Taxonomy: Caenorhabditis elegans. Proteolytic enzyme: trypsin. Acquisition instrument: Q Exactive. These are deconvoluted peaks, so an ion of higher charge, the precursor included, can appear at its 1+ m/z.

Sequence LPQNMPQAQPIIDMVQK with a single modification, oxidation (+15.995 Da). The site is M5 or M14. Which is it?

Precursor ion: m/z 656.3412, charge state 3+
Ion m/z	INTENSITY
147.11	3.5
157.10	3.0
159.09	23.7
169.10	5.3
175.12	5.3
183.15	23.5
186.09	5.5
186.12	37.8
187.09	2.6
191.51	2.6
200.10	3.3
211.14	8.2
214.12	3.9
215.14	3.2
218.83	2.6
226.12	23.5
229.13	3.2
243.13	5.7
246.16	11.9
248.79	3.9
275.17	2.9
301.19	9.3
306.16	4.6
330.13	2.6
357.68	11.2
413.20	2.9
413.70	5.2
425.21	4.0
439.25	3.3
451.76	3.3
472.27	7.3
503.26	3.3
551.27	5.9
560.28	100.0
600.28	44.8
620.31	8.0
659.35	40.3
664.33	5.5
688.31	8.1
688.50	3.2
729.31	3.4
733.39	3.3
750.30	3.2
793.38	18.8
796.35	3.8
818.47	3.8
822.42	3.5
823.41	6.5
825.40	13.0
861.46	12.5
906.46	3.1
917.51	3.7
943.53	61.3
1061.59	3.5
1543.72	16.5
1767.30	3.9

ion(s): b5 at 600.28, b7 at 825.40 and y8 at 943.53 | fits: M5 | does not fit: M14. The peptide is LPQNM[Oxidation]PQAQPIIDMVQK, with the modification on M5.

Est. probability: 99%
Identified fragments: 147.11 (y1); 183.15 (a2); 211.14 (b2); 275.17 (y2); 425.21 (internal-PQAQ); 439.25 (internal-PIID); 472.27 (y8^2); 600.28 (b5); 620.31 (y5); 733.39 (y6); 825.40 (b7); 943.53 (y8)